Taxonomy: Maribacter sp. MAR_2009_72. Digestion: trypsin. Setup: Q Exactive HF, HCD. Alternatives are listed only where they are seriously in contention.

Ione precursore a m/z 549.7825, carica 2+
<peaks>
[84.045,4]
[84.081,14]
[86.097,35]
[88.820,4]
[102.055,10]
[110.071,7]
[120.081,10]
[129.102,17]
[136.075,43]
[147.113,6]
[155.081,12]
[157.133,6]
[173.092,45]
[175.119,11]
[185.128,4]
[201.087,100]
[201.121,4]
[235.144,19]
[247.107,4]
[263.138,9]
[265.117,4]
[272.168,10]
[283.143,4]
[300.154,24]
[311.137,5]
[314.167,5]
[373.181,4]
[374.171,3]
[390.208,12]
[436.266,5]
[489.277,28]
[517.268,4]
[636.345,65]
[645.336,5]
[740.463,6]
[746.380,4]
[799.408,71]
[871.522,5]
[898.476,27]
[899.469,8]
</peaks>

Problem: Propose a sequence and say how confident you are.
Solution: AEVYFVNTR
Conf.: 99%

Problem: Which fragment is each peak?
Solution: 201.087 [b2], 799.408 [y6], 636.345 [y5], 173.092 [a2], 136.075 [imm(Y)], 489.277 [y4], 898.476 [y7], 300.154 [b3], 235.144 [internal VY-CO], 390.208 [y3], 175.119 [y1], 102.055 [imm(E)], 120.081 [imm(F)], 263.138 [internal VY], 311.137 [internal YF], 283.143 [internal YF-CO], 373.181 [y3-NH3], 84.045 [imm(E-H2O)]

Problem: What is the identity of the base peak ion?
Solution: The ion at m/z 201.087 is b2, corresponding to the first 2 residues (AE), charge 1+.